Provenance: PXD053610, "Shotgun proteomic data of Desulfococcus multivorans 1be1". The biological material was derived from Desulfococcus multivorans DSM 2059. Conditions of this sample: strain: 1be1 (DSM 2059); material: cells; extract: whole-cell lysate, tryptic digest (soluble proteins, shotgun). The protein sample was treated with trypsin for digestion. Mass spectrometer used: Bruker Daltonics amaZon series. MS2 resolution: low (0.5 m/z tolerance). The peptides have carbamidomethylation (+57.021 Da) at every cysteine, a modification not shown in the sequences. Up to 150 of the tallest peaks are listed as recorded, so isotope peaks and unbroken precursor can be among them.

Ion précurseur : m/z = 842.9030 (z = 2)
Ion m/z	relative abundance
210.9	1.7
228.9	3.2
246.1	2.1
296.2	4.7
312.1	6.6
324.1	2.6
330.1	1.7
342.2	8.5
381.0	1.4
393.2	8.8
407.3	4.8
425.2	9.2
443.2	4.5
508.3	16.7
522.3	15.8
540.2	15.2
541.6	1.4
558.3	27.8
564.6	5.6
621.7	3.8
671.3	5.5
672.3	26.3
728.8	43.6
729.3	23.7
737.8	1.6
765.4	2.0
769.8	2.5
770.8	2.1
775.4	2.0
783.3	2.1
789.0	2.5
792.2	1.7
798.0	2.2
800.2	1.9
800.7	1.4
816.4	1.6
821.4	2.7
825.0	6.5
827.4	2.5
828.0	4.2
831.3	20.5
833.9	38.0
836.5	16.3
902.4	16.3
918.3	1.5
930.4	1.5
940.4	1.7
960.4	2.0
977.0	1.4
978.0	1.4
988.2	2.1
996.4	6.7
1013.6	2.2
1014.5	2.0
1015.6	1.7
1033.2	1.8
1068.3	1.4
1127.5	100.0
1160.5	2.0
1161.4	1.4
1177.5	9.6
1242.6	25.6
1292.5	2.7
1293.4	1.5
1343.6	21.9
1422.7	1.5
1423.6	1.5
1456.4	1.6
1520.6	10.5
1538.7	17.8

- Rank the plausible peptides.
  EVITDPQACYDFVK
Match probability: 99%

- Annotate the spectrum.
  y9 = 1127.5, y12 2+ = 728.8, precursor-H2O 2+ = 833.9, b5 = 558.3, y11 2+ = 672.3, y10 = 1242.6, y11 = 1343.6, y6 = 831.3, b13 = 1538.7, y4 = 508.3, y7 = 902.4, b8-H2O = 836.5, b5-H2O = 540.2, b13-H2O = 1520.6, b10 = 1177.5, b4-H2O = 425.2, y3 = 393.2, b3 = 342.2, b9-H2O = 996.4, y9 2+ = 564.6, y5 = 671.3, b4 = 443.2, y10 2+ = 621.7, b11 = 1292.5, b3-H2O = 324.1, b7 = 783.3, y2 = 246.1, b10-NH3 = 1160.5, b7-H2O = 765.4, b11 M+1 = 1293.4, b10-NH3 M+1 = 1161.4